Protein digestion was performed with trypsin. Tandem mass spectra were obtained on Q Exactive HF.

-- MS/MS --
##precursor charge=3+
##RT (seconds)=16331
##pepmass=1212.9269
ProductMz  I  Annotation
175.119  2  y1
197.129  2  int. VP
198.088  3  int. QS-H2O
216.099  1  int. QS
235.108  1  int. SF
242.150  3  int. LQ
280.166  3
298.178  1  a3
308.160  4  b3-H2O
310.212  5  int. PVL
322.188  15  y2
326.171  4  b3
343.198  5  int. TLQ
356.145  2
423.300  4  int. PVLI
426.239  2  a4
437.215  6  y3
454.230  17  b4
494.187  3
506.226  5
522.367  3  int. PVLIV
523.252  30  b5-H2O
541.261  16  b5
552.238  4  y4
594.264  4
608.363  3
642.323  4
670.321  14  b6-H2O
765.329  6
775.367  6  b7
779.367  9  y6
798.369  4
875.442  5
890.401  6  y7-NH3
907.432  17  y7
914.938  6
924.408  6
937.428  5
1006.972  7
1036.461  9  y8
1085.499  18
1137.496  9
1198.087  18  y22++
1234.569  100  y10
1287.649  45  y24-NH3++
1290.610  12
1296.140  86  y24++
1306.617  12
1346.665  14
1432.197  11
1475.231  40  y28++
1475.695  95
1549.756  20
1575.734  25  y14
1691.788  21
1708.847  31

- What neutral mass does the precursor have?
  Mass (neutral) 3635.759 Da, computed as (m/z − 1.00728) × 3.

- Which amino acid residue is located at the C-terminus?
  Residue: arginine (R).

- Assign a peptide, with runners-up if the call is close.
  [Gln->pyro-Glu]-QTLQSFSGDVPVLIVAGNHDVGNAPTEQNLDDFR
Chance of being right: 99%

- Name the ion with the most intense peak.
  m/z 1234.569 = y10; the last 10 residues (PTEQNLDDFR), charge 1+.

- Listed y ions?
  y1, y2, y3, y4, y6, y7, y8, y10, y14, y22, y24 and y28.

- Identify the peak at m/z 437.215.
  m/z 437.215 is identified as y3, representing the last 3 residues (DFR), charge 1+.

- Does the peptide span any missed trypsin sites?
  There are none.